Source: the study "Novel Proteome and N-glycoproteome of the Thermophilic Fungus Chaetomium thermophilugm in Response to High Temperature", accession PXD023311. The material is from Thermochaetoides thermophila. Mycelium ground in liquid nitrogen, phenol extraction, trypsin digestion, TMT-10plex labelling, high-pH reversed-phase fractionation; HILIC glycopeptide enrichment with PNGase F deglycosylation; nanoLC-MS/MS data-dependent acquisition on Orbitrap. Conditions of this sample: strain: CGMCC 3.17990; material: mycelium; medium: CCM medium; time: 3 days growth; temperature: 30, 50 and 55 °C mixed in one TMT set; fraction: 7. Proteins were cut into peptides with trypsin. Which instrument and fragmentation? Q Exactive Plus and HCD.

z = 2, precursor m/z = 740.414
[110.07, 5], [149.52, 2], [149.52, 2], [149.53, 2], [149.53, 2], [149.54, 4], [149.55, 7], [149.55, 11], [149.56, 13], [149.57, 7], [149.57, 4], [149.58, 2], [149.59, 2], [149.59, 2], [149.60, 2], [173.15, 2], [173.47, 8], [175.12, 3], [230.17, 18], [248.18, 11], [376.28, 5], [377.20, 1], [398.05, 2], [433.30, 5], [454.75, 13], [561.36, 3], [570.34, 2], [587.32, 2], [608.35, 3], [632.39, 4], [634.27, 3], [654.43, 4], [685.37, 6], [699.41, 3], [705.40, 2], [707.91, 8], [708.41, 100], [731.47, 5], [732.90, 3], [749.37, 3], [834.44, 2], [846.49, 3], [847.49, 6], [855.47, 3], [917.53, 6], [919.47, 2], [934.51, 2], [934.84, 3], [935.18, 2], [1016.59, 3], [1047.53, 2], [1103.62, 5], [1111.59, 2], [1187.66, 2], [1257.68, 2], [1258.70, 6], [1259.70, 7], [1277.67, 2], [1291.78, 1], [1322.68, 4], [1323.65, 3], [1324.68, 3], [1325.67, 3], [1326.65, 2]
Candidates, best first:
  [+229.1629]-M[+15.9949]SVADVAQGK[+229.1629] (0.90)
Modified residues: a TMT 6/10/11-plex tag on the N-terminus, oxidation on M1 and a TMT 6/10/11-plex tag on K10
Elemental formula: C57[13C]8H112N14[15N]2O20S
Calculated mass: 1478.8169 Da
Intensity explained: 49%
Source protein: Uncharacterized protein (CTHT_0060540, G0SF23)
Taxon: Chaetomium thermophilum
Neutral mass: 1478.813 Da
Fragment matches:
- y1, 376.28
- y2, 433.30
- y3, 561.36
- y4, 632.39
- y5, 731.47
- y6, 846.49
- y7, 917.53
- y8, 1016.59
- y9, 1103.62
- b1, 377.20
- b5, 749.37
- b7, 919.47
- b8, 1047.53
- b4-CH4SO, 570.34
- b5-CH4SO, 685.37
- b7-CH4SO, 855.47
- p-CH4SO 2+, 708.41
- intact tag, 230.17